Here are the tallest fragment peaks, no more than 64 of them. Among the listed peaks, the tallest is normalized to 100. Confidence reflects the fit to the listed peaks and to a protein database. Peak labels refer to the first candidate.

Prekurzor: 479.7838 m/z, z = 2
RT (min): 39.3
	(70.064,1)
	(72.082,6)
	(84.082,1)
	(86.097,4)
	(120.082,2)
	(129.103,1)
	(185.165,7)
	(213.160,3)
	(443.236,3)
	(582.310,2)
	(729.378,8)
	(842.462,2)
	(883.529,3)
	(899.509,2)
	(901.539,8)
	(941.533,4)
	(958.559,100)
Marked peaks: y5 at 443.236; b2 at 213.160; b8 at 883.529; y6-NH3 at 582.310; y7-NH3 at 729.378; y8-NH3 at 842.462; a2 at 185.165; precursor at 958.559; imm P at 70.064; imm V at 72.082; imm L/I at 86.097; imm F at 120.082
Proposed sequence: VLFRGGPRG
Probability correct: 90%
Modified residues: none
Calculated monoisotopic mass: 957.5508 Da
Precursor mass error: +2.3 ppm
Bond coverage: 3 of 8
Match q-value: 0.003
From protein: Translocon-associated protein subunit alpha (SSR1, P43307)
Location: 19-27
Protein's organism: Homo sapiens

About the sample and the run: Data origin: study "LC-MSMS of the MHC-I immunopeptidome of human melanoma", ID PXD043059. In terms of species, the sample is from Homo sapiens. The sample: extract: MHC class I immunoprecipitated peptides. A protease was not used on the sample before the peptides were measured. The instrument used was orbitrap.